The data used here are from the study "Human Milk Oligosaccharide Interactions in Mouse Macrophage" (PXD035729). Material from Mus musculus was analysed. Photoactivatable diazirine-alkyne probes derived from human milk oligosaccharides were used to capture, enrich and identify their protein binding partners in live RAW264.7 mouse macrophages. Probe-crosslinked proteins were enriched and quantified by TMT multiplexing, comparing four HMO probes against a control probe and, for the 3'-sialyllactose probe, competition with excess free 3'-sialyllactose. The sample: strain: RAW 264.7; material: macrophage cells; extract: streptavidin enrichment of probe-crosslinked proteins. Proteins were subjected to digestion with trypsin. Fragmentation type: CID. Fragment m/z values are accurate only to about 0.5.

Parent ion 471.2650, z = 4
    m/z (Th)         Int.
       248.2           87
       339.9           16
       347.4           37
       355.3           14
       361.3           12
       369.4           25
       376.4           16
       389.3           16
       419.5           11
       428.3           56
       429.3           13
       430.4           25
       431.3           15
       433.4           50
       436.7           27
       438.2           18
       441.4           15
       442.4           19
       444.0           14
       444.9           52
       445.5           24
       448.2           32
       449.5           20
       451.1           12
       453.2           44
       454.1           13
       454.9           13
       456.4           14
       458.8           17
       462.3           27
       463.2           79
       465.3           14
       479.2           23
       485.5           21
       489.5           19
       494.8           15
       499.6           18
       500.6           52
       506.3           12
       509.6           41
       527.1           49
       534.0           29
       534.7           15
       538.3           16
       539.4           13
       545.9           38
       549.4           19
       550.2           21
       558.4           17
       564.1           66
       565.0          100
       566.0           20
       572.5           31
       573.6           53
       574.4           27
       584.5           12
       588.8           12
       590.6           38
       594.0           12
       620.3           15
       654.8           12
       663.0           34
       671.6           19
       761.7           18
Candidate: no peptide assigned
Measured neutral mass: 1881.031 Da